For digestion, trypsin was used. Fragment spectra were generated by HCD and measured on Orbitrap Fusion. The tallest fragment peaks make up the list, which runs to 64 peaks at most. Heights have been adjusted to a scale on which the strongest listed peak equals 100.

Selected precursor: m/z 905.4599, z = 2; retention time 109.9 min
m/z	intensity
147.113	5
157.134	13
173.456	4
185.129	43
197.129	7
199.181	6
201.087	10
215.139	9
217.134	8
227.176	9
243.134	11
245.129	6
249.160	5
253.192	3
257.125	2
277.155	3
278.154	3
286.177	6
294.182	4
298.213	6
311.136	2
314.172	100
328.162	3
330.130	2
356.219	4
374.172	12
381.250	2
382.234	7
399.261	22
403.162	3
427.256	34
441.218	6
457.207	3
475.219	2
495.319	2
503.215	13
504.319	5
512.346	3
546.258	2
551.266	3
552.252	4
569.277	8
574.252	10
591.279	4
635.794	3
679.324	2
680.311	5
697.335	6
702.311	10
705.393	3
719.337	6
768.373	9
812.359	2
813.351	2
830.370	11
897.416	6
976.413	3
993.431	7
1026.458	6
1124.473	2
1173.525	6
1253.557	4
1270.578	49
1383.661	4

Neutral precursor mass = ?
It comes to 1808.905 Da, via (m/z − 1.00728) × 2.

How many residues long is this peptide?
15 residues.

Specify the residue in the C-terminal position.
It is lysine (K).

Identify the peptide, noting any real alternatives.
LAEIIPFEEAQQYMK (prob. 99%)

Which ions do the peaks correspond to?
mz,ion
147.113,y1
157.134,a2
185.129,b2
199.181,internal II-CO
201.087,internal AE
215.139,internal EI-CO
217.134,internal PF-CO
227.176,internal II
243.134,internal EI
245.129,internal PF
257.125,internal QQ
278.154,y2
286.177,a3
314.172,b3
328.162,internal AQQ
330.130,internal EEA
356.219,internal EII
374.172,internal PFE
399.261,a4
427.256,b4
441.218,y3
457.207,internal EAQQ
503.215,internal PFEE
551.266,y4-H2O
552.252,y4-NH3
569.277,y4
574.252,internal PFEEA
635.794,y10²⁺
680.311,y5-NH3
697.335,y5
702.311,internal PFEEAQ
768.373,y6
897.416,y7
1026.458,y8
1173.525,y9
1253.557,y10-NH3
1270.578,y10
1383.661,y11

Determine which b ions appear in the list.
b2, b3 and b4.

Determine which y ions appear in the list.
y1, y2, y3, y4, y5, y6, y7, y8, y9, y10 and y11.